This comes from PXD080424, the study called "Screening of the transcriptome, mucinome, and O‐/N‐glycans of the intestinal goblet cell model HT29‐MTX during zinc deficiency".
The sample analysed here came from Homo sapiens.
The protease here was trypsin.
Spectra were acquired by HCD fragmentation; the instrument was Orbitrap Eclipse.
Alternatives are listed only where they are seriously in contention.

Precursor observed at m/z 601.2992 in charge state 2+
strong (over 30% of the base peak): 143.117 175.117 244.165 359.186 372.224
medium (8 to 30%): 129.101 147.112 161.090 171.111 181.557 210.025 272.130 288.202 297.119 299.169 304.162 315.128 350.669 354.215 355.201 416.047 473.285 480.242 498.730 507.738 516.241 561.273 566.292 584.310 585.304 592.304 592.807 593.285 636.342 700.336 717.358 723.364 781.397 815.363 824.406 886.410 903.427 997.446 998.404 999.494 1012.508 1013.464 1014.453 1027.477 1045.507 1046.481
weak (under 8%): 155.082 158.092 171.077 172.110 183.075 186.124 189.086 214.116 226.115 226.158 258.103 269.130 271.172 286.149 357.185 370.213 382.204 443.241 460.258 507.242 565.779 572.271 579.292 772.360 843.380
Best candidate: AVQADQERER, confident, 99%
PTMs: none
Elemental formula: C47H80N18O19
Monoisotopic mass: 1200.5847 Da
Precursor error: -0.7 ppm
Bonds covered: 8 of 9
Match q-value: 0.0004
Species: Homo sapiens
Neutral mass: 1200.584 Da
Annotated peaks:
143.117,a2
158.092,y1-NH3
171.111,b2
175.117,y1
271.172,a3
286.149,y2-H2O
299.169,b3
304.162,y2
315.128,int(QAD)
350.669,y5-NH3(2+)
359.186,y5(2+)
370.213,b4
443.241,y3-NH3
460.258,y3
507.242,y8-H2O(2+)
507.738,y8-NH3(2+)
516.241,y8(2+)
565.779,y9(2+)
572.271,y4-NH3
592.304,precursor-H2O(2+)
592.807,precursor-H2O(2+) iso1
700.336,y5-NH3
717.358,y5
815.363,y6-NH3
886.410,y7-NH3
903.427,y7
1013.464,y8-H2O
1014.453,y8-NH3
1027.477,b9